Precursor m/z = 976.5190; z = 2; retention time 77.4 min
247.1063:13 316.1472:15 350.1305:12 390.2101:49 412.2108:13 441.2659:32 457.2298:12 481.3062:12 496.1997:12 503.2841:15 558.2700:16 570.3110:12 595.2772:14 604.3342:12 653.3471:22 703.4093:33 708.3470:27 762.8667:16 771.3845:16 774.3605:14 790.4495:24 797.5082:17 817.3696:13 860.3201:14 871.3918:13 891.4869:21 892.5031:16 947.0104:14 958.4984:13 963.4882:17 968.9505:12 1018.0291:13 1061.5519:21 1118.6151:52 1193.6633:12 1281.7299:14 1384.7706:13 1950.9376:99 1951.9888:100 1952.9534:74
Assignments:
- 390.2101: y3
- 503.2841: y4
- 604.3342: y5
- 703.4093: y6
- 790.4495: y7
- 891.4869: y8
- 1118.6151: y10
- 441.2659: b4
- 570.3110: b5
- 1061.5519: b9
- 653.3471: b6-H2O
Top hit: VDLLETYQVTSVTITNR
ID confidence: 99%
Modifications: none
Calculated mass: 1951.0262 Da
Share of listed intensity explained: 31%
Bond coverage: 9 of 16
Measured neutral mass: 1951.023 Da

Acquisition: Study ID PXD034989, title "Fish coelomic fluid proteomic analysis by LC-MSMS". Proteolysis was carried out with trypsin. Acquisition was done on timsTOF Pro.